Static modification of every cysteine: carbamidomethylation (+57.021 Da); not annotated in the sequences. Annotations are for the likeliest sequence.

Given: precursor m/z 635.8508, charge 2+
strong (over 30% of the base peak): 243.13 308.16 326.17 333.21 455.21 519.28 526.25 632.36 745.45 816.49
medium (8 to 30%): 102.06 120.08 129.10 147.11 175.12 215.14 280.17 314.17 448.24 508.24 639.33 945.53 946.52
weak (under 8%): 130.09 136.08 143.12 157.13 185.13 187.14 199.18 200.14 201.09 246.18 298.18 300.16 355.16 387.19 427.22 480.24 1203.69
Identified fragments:
- y1 +K, 147.11
- y2 +V, 246.18
- y3 +S, 333.21
- y4 +D, 448.24
- y5 +A, 519.28
- y6 +L, 632.36
- y7 +L, 745.45
- y8 +A, 816.49
- y9 +E, 945.53
- b3 +(pyro)-QTL, 326.17
- b4 +E, 455.21
- b5 +A, 526.25
- b6 +L, 639.33
- y1-18, 129.10
- y1-17, 130.09
- b3-18, 308.16
- b5-18, 508.24
- a3, 298.18
- a4, 427.22
- int(AL-28), 157.13
- int(AL), 185.13
- int(TL-28), 187.14
- int(EA), 201.09
- int(TL), 215.14
- int(LE), 243.13
- int(LAD), 300.16
- int(LEA), 314.17
- int(LADS), 387.19
- imm(E), 102.06
Potential peptides:
#1 (pyro)-QTLEALLADSVK (0.99)
Modifications: cyclisation to pyroglutamate on the N-terminus; Elemental formula: C56H95N13O20; Theoretical neutral mass: 1269.6816 Da; Mass error: +4.3 ppm; Intensity explained: 90%; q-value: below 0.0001; Measured neutral mass: 1269.687 Da

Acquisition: Material from Burkholderia sp. H5.7(2011) was analysed. Sample details: strain: SRS-46; genome: SAMN08567954; material: cells; treatment: untreated (no uranium); dose: 0 µM uranium; time: 1 day; medium: 4 M medium with 0.04% yeast extract. The peptides come from proteins digested with trypsin. Spectrometer: Q Exactive.